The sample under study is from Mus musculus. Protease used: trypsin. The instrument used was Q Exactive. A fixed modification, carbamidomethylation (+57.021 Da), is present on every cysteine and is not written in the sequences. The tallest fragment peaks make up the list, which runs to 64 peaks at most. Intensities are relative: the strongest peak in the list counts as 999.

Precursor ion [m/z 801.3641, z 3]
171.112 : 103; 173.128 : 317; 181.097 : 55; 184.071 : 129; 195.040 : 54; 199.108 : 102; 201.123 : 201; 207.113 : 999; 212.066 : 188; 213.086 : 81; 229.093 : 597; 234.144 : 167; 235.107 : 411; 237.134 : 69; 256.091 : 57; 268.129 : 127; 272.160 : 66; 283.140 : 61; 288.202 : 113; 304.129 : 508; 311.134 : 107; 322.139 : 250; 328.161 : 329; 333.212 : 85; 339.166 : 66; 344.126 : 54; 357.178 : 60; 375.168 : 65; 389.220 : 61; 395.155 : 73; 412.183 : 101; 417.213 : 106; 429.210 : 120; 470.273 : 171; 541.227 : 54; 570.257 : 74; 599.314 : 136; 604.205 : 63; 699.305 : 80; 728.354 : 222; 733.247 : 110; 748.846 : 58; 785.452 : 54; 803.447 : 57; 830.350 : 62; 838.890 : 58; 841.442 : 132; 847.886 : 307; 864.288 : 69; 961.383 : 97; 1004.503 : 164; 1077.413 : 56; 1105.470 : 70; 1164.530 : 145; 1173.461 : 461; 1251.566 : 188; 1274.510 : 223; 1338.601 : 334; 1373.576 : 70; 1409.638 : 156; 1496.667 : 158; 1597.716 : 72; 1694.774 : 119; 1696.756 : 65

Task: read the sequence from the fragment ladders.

Precursor m/z 801.3641, charge 3+, neutral mass 2401.070 Da.

y series, read from the C-terminus, beginning at water plus a proton (19.018):
y2 234.144: +215.126 = a gap consistent with K + S
y3 333.212: +99.068 = V
y4 470.273: +137.061 = H
y5 599.314: +129.041 = E
y6 728.354: +129.040 = E
y7 841.442: +113.088 = L/I
y8 1004.503: +163.061 = Y
y9 1164.530: +160.027 = C(+57.02)
y10 1251.566: +87.036 = S
y11 1338.601: +87.035 = S
y12 1409.638: +71.037 = A
y13 1496.667: +87.029 = S
y14 1597.716: +101.049 = T
y15 1694.774: +97.058 = P
The whole peptide (MH+) lies 707.30 above the last y ion, matching residues left unassigned

Take a proton (1.007) as the start and read the b series from the N-terminus:
b2 235.107: +234.100 = a gap consistent with A + Y, or F + S, or H + P
b3 322.139: +87.032 = S

From b 322.139, y 1694.774 and the neutral mass: 386.17 = residues left unassigned

Putting the steps together: <gap 234.100>S<gap 386.17>PTSASSCYLEEHV<gap 215.126>. This is not a full sequence. L = Leu or Ile.

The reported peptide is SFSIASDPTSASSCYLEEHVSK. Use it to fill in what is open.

234.100 = SF (calculated 234.100)
386.17 = IASD (calculated 386.180)
215.126 = SK (calculated 215.127)
Whole peptide: calculated 2401.074 Da, measured 2401.070.

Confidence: 99%
Matched peaks: 234.144 -> y2+, 333.212 -> y3+, 470.273 -> y4+, 599.314 -> y5+, 728.354 -> y6+, 841.442 -> y7+, 1004.503 -> y8+, 1164.530 -> y9+, 1251.566 -> y10+, 1338.601 -> y11+, 1409.638 -> y12+, 1496.667 -> y13+, 748.846 -> y13++, 1597.716 -> y14+, 1694.774 -> y15+, 847.886 -> y15++, 235.107 -> b2+, 322.139 -> b3+, 838.890 -> y15-H2O++, 304.129 -> b3-H2O+, 417.213 -> b4-H2O+, 207.113 -> a2+, 171.112 -> int PT-CO, 173.128 -> int SI-CO, 181.097 -> int PT-H2O, 199.108 -> int PT, 201.123 -> int SI, 213.086 -> int DP, 237.134 -> int HV, 272.160 -> int SIA, 357.178 -> int PTSA